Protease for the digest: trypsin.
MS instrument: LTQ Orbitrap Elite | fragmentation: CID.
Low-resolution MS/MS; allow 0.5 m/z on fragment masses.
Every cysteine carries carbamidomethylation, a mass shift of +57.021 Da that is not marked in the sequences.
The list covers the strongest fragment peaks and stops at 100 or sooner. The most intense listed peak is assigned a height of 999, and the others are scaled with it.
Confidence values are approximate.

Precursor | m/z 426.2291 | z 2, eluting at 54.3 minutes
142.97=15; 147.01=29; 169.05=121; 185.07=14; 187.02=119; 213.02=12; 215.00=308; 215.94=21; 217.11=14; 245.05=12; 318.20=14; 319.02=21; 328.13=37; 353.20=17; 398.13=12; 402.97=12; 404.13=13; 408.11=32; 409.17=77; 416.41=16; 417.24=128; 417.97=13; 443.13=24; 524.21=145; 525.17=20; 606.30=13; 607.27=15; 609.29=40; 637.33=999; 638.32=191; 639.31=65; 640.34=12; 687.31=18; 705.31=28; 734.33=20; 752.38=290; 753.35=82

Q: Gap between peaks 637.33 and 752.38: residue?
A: A residue mass of 115.03, that of aspartate (D), matches the observed gap of 115.05.

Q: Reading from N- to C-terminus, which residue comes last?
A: K, that is, lysine.

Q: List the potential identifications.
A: VDLDYVK (confident, 99%)

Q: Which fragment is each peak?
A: 147.01 y1, 187.02 a2, 215.00 b2, 328.13 b3, 409.17 y3, 417.24 precursor-H2O++, 443.13 b4, 524.21 y4, 525.17 y4 M+1, 637.33 y5, 638.32 y5 M+1, 705.31 b6, 734.33 y6-H2O, 752.38 y6, 753.35 y6 M+1

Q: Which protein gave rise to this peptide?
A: PTS system D-glucosamine-specific IIC component (HNR31_000982, A0A7V9Z519), residues 627 to 633.